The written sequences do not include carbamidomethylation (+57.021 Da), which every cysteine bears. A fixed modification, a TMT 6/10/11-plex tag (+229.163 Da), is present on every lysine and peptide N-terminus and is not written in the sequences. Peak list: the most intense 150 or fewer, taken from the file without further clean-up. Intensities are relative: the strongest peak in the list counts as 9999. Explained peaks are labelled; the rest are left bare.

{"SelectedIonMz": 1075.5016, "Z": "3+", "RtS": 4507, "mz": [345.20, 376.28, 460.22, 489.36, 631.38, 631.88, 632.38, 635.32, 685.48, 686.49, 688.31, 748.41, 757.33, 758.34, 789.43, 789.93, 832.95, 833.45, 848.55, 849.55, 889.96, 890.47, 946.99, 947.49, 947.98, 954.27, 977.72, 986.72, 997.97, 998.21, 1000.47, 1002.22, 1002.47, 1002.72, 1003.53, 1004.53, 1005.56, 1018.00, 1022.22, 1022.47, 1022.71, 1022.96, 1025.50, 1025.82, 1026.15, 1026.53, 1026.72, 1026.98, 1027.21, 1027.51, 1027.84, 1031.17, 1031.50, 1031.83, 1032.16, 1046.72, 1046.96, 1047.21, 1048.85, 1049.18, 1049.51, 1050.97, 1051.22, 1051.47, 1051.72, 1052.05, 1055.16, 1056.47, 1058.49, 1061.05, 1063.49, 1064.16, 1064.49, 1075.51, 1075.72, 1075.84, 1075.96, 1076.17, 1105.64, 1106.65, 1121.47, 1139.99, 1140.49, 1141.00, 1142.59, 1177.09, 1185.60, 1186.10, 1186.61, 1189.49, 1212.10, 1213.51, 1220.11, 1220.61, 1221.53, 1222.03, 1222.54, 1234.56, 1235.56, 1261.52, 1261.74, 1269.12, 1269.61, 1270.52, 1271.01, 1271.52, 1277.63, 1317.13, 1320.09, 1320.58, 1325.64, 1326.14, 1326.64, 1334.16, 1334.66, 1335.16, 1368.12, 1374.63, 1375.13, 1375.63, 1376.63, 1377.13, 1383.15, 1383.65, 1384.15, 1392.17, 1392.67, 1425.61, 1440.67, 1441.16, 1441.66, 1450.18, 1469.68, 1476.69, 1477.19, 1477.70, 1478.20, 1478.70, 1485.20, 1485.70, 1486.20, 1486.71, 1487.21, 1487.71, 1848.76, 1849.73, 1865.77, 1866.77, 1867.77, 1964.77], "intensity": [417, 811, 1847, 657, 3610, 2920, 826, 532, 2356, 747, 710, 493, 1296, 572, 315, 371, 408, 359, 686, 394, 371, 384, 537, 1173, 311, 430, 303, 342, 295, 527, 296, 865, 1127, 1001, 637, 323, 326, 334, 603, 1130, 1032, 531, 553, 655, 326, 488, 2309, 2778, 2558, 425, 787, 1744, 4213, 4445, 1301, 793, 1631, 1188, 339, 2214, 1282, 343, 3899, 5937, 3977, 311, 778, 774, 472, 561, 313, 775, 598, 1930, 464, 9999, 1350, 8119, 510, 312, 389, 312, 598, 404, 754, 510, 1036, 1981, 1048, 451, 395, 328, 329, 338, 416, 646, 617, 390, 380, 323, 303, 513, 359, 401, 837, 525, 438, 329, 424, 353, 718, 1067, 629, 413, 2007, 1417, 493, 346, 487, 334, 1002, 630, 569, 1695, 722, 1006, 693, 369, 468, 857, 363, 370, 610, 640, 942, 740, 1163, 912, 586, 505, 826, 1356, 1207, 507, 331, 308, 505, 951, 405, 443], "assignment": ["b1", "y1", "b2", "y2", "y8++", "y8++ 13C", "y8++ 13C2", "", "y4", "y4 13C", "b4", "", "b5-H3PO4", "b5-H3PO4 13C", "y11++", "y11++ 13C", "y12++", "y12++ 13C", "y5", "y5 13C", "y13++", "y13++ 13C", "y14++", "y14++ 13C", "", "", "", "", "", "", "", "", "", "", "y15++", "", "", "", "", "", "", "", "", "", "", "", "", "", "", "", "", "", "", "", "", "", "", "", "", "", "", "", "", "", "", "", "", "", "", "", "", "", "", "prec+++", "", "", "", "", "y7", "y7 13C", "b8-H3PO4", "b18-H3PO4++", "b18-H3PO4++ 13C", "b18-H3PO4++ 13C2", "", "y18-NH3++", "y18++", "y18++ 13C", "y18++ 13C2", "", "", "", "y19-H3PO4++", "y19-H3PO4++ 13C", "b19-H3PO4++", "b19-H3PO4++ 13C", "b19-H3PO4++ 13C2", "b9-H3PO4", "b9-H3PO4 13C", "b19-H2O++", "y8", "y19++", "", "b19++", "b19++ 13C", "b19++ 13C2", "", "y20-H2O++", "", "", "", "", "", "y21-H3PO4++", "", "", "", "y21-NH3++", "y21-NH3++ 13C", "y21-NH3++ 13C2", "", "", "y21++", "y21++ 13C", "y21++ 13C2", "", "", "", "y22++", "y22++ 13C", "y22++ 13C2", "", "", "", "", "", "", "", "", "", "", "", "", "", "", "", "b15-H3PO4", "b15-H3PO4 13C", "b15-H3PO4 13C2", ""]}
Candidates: {"DDNNS(ph)SYNINNSSNDREQYPVLK": 0.90, "DDNNSS(ph)YNINNSSNDREQYPVLK": 0.05}
Molecular formula: C126[13C]8H209N36[15N]2O52P
Calculated monoisotopic mass: 3223.4825 Da
Precursor error: +0.2 ppm
Intensity explained: 31%
Bonds covered: 15 of 22
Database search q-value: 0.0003
Protein: Gamma-tubulin complex component, putative (PF3D7_1443600, Q8IL35)
Observed mass: 3223.483 Da

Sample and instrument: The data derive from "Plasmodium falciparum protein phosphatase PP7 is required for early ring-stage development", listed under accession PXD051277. Species of origin: Plasmodium falciparum 3D7. Protease: trypsin. Acquired on Orbitrap Eclipse with CID.